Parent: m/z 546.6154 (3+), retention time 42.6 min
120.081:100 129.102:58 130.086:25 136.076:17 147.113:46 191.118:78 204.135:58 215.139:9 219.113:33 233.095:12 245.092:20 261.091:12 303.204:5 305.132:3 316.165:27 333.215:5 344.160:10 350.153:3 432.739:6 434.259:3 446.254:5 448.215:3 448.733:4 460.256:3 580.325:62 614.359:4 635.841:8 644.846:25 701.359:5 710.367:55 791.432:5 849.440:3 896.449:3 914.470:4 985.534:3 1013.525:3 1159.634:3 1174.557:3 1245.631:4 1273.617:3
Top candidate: AFMEPLRSNASTSVK
Assignment confidence: 90%
PTMs: none
Calculated monoisotopic mass: 1636.8243 Da
Error: +0.0 ppm
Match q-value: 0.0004
Protein: Probable JmjC domain-containing histone demethylation protein 2C (Jmjd1c, Q69ZK6)
Position in protein: 781-795
Ion assignments: 147.113 [y1] | 333.215 [y3] | 434.259 [y4] | 1159.634 [y11] | 580.325 [y11^2+] | 644.846 [y12^2+] | 710.367 [y13^2+] | 219.113 [b2] | 350.153 [b3] | 129.102 [y1-18] | 130.086 [y1-17] | 635.841 [y12-18^2+] | 701.359 [y13-18^2+] | 191.118 [a2] | 233.095 [internal ME-28] | 261.091 [internal ME] | 120.081 [imm. F]

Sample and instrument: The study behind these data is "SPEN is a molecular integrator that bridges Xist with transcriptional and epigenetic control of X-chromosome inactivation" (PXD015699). Species sampled: Mus musculus. Experimental condition: material: nuclear extract; extract: GFP-trap immunoprecipitate. Peptides were generated by digestion with trypsin. Precursors were fragmented using HCD; instrument: Q Exactive HF-X.